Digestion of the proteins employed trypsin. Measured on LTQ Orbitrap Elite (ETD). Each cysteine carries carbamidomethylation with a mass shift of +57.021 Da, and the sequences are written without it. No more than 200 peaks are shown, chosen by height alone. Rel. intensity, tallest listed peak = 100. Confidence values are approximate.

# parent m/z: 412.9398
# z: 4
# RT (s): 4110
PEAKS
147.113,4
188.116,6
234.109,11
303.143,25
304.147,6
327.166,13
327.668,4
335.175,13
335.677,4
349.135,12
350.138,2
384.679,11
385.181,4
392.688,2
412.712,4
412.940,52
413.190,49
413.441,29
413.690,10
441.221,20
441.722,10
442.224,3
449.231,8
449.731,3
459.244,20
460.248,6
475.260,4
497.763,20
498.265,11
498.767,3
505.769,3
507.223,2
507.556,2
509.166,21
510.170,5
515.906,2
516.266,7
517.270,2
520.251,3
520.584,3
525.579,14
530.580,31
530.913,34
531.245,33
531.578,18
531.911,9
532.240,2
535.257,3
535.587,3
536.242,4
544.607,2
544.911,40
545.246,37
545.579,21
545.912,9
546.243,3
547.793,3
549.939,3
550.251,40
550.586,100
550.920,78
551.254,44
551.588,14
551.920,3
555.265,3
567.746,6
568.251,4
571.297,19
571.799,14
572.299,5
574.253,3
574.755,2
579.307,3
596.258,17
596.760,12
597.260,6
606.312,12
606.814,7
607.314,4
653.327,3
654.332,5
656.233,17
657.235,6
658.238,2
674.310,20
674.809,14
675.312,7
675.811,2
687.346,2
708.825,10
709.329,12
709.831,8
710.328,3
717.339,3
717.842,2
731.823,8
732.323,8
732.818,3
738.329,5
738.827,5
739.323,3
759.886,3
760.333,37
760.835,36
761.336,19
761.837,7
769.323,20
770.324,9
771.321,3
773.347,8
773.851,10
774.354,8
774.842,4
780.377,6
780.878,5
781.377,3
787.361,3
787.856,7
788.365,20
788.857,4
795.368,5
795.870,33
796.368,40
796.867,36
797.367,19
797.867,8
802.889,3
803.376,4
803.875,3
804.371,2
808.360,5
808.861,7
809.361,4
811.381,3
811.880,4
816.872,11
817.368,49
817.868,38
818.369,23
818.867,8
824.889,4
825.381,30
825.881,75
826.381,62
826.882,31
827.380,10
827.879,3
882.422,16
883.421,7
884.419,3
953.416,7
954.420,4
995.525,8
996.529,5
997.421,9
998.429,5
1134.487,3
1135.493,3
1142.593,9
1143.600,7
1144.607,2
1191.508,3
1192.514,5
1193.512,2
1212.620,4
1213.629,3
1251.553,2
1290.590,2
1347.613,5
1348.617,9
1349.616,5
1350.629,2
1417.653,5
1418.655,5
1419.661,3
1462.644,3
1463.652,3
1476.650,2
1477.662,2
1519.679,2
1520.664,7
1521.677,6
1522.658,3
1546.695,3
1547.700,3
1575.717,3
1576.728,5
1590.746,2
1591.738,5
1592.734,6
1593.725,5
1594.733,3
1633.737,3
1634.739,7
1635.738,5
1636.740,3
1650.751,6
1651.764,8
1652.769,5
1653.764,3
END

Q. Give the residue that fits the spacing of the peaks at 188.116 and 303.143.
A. The peaks are 115.027 apart, matching aspartate (D) with residue mass 115.027.

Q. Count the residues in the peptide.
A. The peptide is 14 residues long.

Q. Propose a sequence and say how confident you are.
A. SEDCFILDHGRDGK
Certainty: 99%

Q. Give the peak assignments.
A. precursor++++ 412.940; precursor++++ isotope 413.190; precursor+++ 550.251; c13++ 760.333; c13++ isotope 760.835; precursor++++ 2nd isotope 413.441; z3 303.143; c4 509.166; z8++ 441.221; c6 769.323; z9++ 497.763; c11++ 674.310; z4 459.244; c13++ 2nd isotope 761.336; z10++ 571.297; c5 656.233; c10++ 596.258; c11++ isotope 674.809; z10++ isotope 571.799; z6++ 327.166; z12++ isotope 709.329; c10++ isotope 596.760; c3 349.135; z9++ isotope 498.265; z7++ 384.679; c2 234.109; z8++ isotope 441.722; precursor++++ 3rd isotope 413.690; z12++ 708.825; z13++ isotope 773.851; z10+H 1142.593; c8 997.421; c6 isotope 770.324; c11 isotope 1348.617; c12++ 731.823; z13++ 773.347; z13++ 2nd isotope 774.354; z9+H 995.525; z12++ 2nd isotope 709.831; c12++ isotope 732.323; c11++ 2nd isotope 675.312; c13++ 3rd isotope 761.837; z5 516.266; z10+H isotope 1143.600; z3 isotope 304.147; c5 isotope 657.235; c10++ 2nd isotope 597.260; z2 188.116; c9++ 567.746; z4+H 460.248; z10++ 2nd isotope 572.299; c8 isotope 998.429; z12+H isotope 1418.655; z12+H 1417.653; c11 1347.613; c4 isotope 510.170; z9+H isotope 996.529; c11 2nd isotope 1349.616; z6+H 654.332; y1 147.113; y4 475.260; c9++ isotope 568.251; z7++ isotope 385.181; z6++ isotope 327.668; c12++ 2nd isotope 732.818; z13+H isotope 1547.700; z9++ 2nd isotope 498.767; c9 1134.487; z13+H 1546.695; z12+H 2nd isotope 1419.661; z12++ 3rd isotope 710.328; z6 653.327; z8++ 2nd isotope 442.224; c9 isotope 1135.493; c6 2nd isotope 771.321; c12 isotope 1463.652; c10 1191.508; c12 1462.644; z13+++ 515.906; c11++ 3rd isotope 675.811; c13+++ isotope 507.556; z10+H 2nd isotope 1144.607; c3 isotope 350.138; c11 3rd isotope 1350.629; c5 2nd isotope 658.238; z5+H 517.270; c13+++ 507.223

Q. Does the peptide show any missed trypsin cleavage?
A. 1, C-terminal to R11.

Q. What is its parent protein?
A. Gelsolin (Gsn, P13020), residues 326 to 339.

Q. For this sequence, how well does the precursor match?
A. Referenced to the computed m/z of 412.9401, the error is -0.6 ppm.